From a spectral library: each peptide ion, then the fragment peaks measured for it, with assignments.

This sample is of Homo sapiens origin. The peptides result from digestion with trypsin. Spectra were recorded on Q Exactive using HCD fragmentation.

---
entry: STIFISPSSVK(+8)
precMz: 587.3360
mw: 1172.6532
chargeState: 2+
Mz: [104.787,107.967,120.082,189.087,209.496,233.165,261.158,284.161,286.521,491.566,496.159,511.039,525.315,612.341,725.432,872.489,885.700,985.557,1142.882,1216.191]
intensity: [237,353,301,502,272,341,391,793,246,288,314,266,680,1000,552,914,340,320,309,319]
label: [null,null,"imm(F)","b2",null,"int IF-CO","int IF","b3-H2O",null,null,null,null,"y5","y6","y7","y8",null,null,null,null]
Estimated probability: 99%

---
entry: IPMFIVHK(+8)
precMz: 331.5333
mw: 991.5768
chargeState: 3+
Mz: [104.053,107.968,110.072,120.081,130.065,131.082,137.104,137.117,153.102,155.127,156.077,159.092,166.062,176.990,181.110,181.139,183.149,185.166,201.106,203.127,209.104,209.139,211.143,220.109,223.064,229.101,233.165,237.135,251.122,259.191,261.160,274.175,276.141,278.124,292.186,293.839,294.173,296.133,296.950,302.195,308.902,324.145,350.220,376.170,391.256,391.730,392.202,393.195,395.181,415.279,418.239,440.253,461.259,482.219,489.253,497.285,504.338,512.334,579.268,628.330,633.395,651.407,698.404,782.451]
intensity: [175,72,1000,698,161,176,307,396,842,487,180,259,151,73,89,73,99,103,805,87,228,100,123,103,231,469,127,279,152,93,97,508,142,123,691,140,144,132,91,351,73,114,80,323,348,96,88,100,123,89,76,99,141,84,159,106,89,191,75,134,95,516,107,299]
label: ["imm(M)",null,"imm(H)","imm(F)",null,null,null,"y1-H2O",null,"y1",null,null,null,null,null,null,"a2",null,null,null,null,null,"b2",null,null,null,null,null,null,null,null,"y2-H2O",null,null,"y2","y7³⁺","y7³⁺+i",null,null,null,null,null,"int IVH","int PMF","y3","y6²⁺","int MFI",null,null,null,null,"y7²⁺","a4",null,"b4","int FIVH","y4",null,null,null,null,"y5",null,"y6"]
Estimated probability: 99%

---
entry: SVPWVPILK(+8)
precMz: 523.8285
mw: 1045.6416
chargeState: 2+
Mz: [101.072,104.053,110.072,114.092,120.081,125.071,129.103,130.066,136.076,137.104,137.117,147.113,155.118,155.128,157.134,159.092,159.113,167.020,181.139,183.149,185.165,187.108,187.145,197.129,199.181,203.121,205.118,211.144,217.134,250.200,254.150,256.144,258.161,268.211,268.237,284.139,294.181,310.212,324.229,344.198,380.193,381.297,383.208,397.225,407.747,408.239,423.297,429.494,430.279,430.779,456.160,478.247,478.348,480.260,565.353,576.411,577.417,593.346,678.431,706.424,763.495,814.478,815.475,860.548]
intensity: [37,30,46,58,193,124,74,25,37,161,174,26,85,318,46,54,921,81,31,167,28,169,45,33,29,84,28,165,54,35,34,315,29,288,32,506,38,37,145,31,24,31,304,23,24,30,47,25,37,1000,23,27,869,70,48,23,384,98,49,77,384,23,54,267]
label: [null,null,null,null,null,null,null,null,null,null,"y1-H2O",null,null,"y1",null,"imm(W)","a2",null,null,"int PI-CO",null,"b2",null,"int VP",null,null,null,"int PI",null,"y2-H2O",null,"int PW-CO",null,"y2",null,"int PW",null,"int VPI","int PIL",null,null,"y3","int VPW",null,null,null,"int VPIL",null,null,"y7²⁺",null,null,"y4","int PWVP",null,null,"y5","int PWVPI",null,"int PWVPIL","y6",null,null,"y7"]
Estimated probability: 99%

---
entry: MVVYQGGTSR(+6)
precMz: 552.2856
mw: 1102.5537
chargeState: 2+
Mz: [101.072,104.054,110.072,120.082,127.621,129.102,133.044,136.076,147.113,152.535,158.101,168.077,181.140,186.087,203.122,224.102,229.101,231.117,234.146,235.146,241.094,263.141,270.109,281.083,287.136,292.132,318.191,330.184,331.198,349.150,389.133,408.213,409.699,483.262,488.197,498.239,535.253,543.761,590.300,611.321,688.334,701.392,721.338,757.356,774.385,818.399,856.434,873.453,972.520]
intensity: [67,194,52,49,40,68,63,199,106,35,276,77,58,113,1000,42,50,731,77,94,51,76,99,40,70,59,59,118,389,61,84,61,135,333,89,43,59,122,77,302,43,64,95,51,697,193,136,818,59]
label: ["imm(Q)","imm(M)",null,null,null,null,null,"imm(Y)",null,null,null,null,"y1","int QG","a2",null,null,"b2",null,"int VY-CO",null,"int VY",null,null,null,null,null,"b3",null,"int YQG",null,null,null,"y5",null,null,null,null,null,"y6",null,null,null,"y7-NH3","y7",null,"y8-NH3","y8","y9"]
Estimated probability: 99%

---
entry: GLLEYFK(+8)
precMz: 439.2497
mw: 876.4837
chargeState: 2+
Mz: [102.056,110.072,120.081,131.082,136.076,137.104,137.117,143.118,155.127,171.113,173.129,175.119,199.181,202.588,215.139,220.655,229.704,233.167,243.134,248.084,251.149,265.119,283.144,284.185,293.113,302.195,307.848,311.138,354.196,406.198,425.216,432.220,465.259,468.288,497.619,525.273,545.302,576.291,594.302,615.362,623.329,689.370,706.380,707.386,707.511,725.441,780.138]
intensity: [14,22,224,18,89,59,93,1000,188,200,14,15,34,11,84,12,10,16,160,11,21,27,82,39,53,239,11,17,23,107,14,42,239,14,14,21,14,84,240,20,18,16,22,391,18,14,15]
label: ["imm(E)",null,"imm(F)",null,"imm(Y)",null,"y1-H2O","a2","y1","b2",null,null,null,null,"int LE-CO",null,null,null,"int LE",null,null,"int EY-CO","int YF-CO","y2-H2O","int EY","y2",null,"int YF","y5²⁺","int LEY",null,null,"y3",null,null,null,null,"y4-H2O","y4",null,null,"y5-H2O",null,"y5",null,null,null]
Estimated probability: 99%

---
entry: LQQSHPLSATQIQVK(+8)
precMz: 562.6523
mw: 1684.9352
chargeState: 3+
Mz: [101.072,110.072,129.103,131.081,131.118,137.104,137.116,155.127,157.097,159.077,167.019,183.150,186.088,208.097,211.145,225.099,225.124,226.119,230.115,242.150,244.130,252.179,254.195,257.125,268.212,269.124,287.137,297.156,315.162,335.146,353.156,355.244,358.208,365.227,368.197,382.254,436.195,454.311,464.189,495.339,519.289,546.829,553.389,606.355,615.358,615.859,623.396,681.436,713.894,714.395,724.439,738.464,777.924,778.421,786.929,795.475,809.501,880.527,882.511,933.442,967.569,995.593,1092.651,1174.581]
intensity: [211,308,1000,315,642,149,192,323,471,364,99,144,95,97,95,156,211,279,152,370,172,208,156,87,101,76,76,223,75,158,139,324,99,102,74,177,107,172,150,170,73,87,91,112,107,126,90,92,161,246,163,616,151,356,117,100,693,155,338,78,475,75,576,87]
label: ["imm(Q)","imm(H)",null,null,null,null,"y1-H2O","y1",null,null,null,null,null,null,null,null,"b2-NH3",null,null,"b2",null,null,"y2",null,null,null,null,null,null,"int QSH-H2O","int QSH",null,null,"y3-NH3",null,"y3",null,null,null,"y4",null,"y10²⁺",null,"y11-H2O²⁺","y11²⁺","y11²⁺+i","y5",null,"y13-H2O²⁺","y13-NH3²⁺","y6",null,"y14-H2O²⁺","y14-NH3²⁺","y14²⁺","y7",null,null,"y8",null,null,"y9","y10","b11-NH3"]
Estimated probability: 99%